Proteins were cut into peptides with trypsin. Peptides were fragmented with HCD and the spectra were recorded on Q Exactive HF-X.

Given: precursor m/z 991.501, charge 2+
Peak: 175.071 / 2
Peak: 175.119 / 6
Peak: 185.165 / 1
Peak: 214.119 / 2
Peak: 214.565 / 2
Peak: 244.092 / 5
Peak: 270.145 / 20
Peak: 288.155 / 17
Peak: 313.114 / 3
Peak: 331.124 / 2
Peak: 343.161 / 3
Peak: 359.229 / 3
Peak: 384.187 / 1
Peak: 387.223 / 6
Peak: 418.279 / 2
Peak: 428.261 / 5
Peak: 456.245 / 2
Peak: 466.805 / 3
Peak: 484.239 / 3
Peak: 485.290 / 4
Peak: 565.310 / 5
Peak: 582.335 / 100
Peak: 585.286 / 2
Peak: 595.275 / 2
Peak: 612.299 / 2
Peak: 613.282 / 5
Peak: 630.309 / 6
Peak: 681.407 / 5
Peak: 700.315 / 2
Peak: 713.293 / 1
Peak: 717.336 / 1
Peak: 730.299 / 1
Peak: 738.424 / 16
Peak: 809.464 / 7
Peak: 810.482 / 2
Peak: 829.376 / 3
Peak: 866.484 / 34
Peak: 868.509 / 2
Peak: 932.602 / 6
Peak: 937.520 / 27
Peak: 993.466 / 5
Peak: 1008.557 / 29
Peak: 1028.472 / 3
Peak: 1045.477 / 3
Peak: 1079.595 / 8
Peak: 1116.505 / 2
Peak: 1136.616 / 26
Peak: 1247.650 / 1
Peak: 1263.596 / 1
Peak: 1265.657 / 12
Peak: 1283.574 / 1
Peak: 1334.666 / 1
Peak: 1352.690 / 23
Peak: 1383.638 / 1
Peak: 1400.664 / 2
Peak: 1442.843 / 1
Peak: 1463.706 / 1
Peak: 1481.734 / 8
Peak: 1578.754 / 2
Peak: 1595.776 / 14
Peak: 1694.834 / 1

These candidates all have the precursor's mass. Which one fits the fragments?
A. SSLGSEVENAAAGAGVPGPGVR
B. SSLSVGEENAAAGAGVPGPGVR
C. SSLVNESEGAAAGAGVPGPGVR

The answer is C.

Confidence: secure, 99%
Explained peaks: 175.071: b2 | 175.119: y1 | 214.119: internal VN | 244.092: internal NE | 270.145: b3-H2O | 288.155: b3 | 313.114: internal NES-H2O | 331.124: internal NES | 343.161: internal VNE | 359.229: a4 | 387.223: b4 | 428.261: y4 | 456.245: internal LVNE | 484.239: b5-NH3 | 565.310: y6-NH3 | 582.335: y6 | 612.299: b6-H2O | 613.282: b6-NH3 | 630.309: b6 | 681.407: y7 | 700.315: b7-NH3 | 717.336: b7 | 738.424: y8 | 809.464: y9 | 866.484: y10 | 937.520: y11 | 1008.557: y12 | 1045.477: b11 | 1079.595: y13 | 1136.616: y14 | 1247.650: y15-H2O | 1265.657: y15 | 1283.574: b15-H2O | 1352.690: y16 | 1383.638: b16-NH3 | 1400.664: b16 | 1481.734: y17 | 1578.754: y18-NH3 | 1595.776: y18 | 1694.834: y19